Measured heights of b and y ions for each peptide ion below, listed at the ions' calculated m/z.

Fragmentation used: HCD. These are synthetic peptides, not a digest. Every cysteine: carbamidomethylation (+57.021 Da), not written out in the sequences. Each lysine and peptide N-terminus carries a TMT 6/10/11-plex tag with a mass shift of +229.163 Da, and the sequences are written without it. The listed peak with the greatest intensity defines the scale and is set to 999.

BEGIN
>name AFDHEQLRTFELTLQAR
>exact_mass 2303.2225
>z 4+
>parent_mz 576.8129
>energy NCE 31
m/z (Th),INTENSITY,Annotation
175.12,170,y1
244.15,60,y4^2
246.16,80,y2
294.68,50,y5^2
350.68,370,b4^2
374.21,380,y3
409.55,20,b8^3
415.21,210,b5^2
448.28,40,b2
479.24,70,b6^2
487.30,370,y4
492.26,60,b10^3
535.27,400,b11^3
535.78,30,b7^2
563.30,579,b3
572.97,230,b12^3
581.32,170,y14^3
588.35,519,y5
606.65,90,b13^3
617.85,40,y10^2
644.35,30,b14^3
664.35,30,b9^2
674.39,160,y11^2
700.36,130,b4
737.89,60,b10^2
738.42,549,y12^2
802.41,629,b11^2
802.94,999,y13^2
830.47,40,y7
858.95,270,b12^2
909.47,170,b13^2
966.01,30,b14^2
END

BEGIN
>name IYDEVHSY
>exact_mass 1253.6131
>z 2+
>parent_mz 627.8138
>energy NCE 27
m/z (Th),INTENSITY,Annotation
182.08,20,y1
269.11,50,y2
343.25,30,b1
406.17,160,y3
493.76,500,b6^2
505.24,40,y4
506.32,20,b2
537.28,330,b7^2
621.34,170,b3
634.28,20,y5
750.39,480,b4
849.46,999,b5
986.51,50,b6
END

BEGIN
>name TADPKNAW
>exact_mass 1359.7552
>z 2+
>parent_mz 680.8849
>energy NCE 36
m/z (Th),INTENSITY,Annotation
331.22,100,b1
402.26,80,b2
486.30,60,b5^2
517.28,999,b3
543.32,150,b6^2
578.84,100,b7^2
747.44,30,y4
844.49,819,y5
959.51,30,y6
1030.55,40,y7
END

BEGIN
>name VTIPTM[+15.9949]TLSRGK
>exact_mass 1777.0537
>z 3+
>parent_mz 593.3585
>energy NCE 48
m/z (Th),INTENSITY,Annotation
295.20,110,y3^2
329.24,619,b1
338.72,40,y4^2
376.28,150,y1
395.26,330,y5^2
430.29,999,b2
433.30,470,y2
445.78,70,y6^2
519.30,10,y7^2
543.37,589,b3
589.40,20,y3
640.42,10,b4
676.43,20,y4
741.47,50,b5
789.51,30,y5
890.56,20,y6
1402.79,20,b11
END

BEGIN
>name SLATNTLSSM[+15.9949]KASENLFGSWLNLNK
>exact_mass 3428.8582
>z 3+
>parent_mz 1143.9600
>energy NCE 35
m/z (Th),INTENSITY,Annotation
317.20,571,b1
376.28,904,y1
430.29,666,b2
490.32,809,y2
501.32,571,b3
602.37,380,b4
603.40,571,y3
716.41,333,b5
717.45,999,y4
804.96,143,b11^2
817.46,333,b6
830.53,523,y5
840.47,95,b12^2
883.99,95,b13^2
930.55,333,b7
948.51,48,b14^2
1005.53,143,b15^2
1016.61,571,y6
1017.58,476,b8
1062.07,95,b16^2
1090.12,190,y15^2
1103.64,476,y7
1104.61,619,b9
1135.61,238,b17^2
1160.66,666,y8
1251.65,143,b10
1307.73,428,y9
1420.81,95,y10
1534.86,95,y11
END

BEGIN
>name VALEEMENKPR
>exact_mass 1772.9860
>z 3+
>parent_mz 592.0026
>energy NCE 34
m/z (Th),INTENSITY,Annotation
175.12,180,y1
272.17,470,y2
315.22,120,y3^2
329.24,440,b1
372.24,959,y4^2
400.28,270,b2
436.76,60,y5^2
502.28,999,y6^2
513.36,260,b3
566.80,420,y7^2
629.43,20,y3
631.32,70,y8^2
642.40,350,b4
687.87,100,y9^2
723.38,390,y10^2
743.47,80,y4
751.92,290,b9^2
771.45,360,b5
800.44,110,b10^2
872.52,30,y5
902.49,80,b6
1003.56,40,y6
1031.53,100,b7
1132.60,30,y7
1145.57,10,b8
1261.64,20,y8
END

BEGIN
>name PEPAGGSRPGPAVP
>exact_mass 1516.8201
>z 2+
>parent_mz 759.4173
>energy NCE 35
m/z (Th),INTENSITY,Annotation
116.07,100,y1
215.14,40,y2
456.27,999,b2
491.27,210,b8^2
537.30,50,y6
553.32,50,b3
568.31,40,b10^2
624.36,90,b4
652.35,240,b12^2
681.38,60,b5
701.89,529,b13^2
738.40,100,b6
780.44,20,y8
825.43,70,b7
837.46,30,y9
894.48,90,y10
965.52,170,y11
981.53,70,b8
1062.57,999,y12
1191.61,100,y13
END

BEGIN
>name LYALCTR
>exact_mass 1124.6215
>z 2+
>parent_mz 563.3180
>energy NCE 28
m/z (Th),INTENSITY,Annotation
175.12,749,y1
276.17,130,y2
343.25,999,b1
506.32,410,b2
577.35,609,b3
620.32,250,y5
690.44,869,b4
783.38,899,y6
850.47,430,b5
951.52,200,b6
END

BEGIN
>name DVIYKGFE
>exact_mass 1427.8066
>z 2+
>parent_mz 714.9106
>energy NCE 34
m/z (Th),INTENSITY,Annotation
345.20,999,b1
444.27,669,b2
539.34,500,b5^2
557.35,649,b3
567.85,310,b6^2
641.38,519,b7^2
709.41,310,y4
720.41,350,b4
872.47,509,y5
985.56,320,y6
1084.62,260,y7
END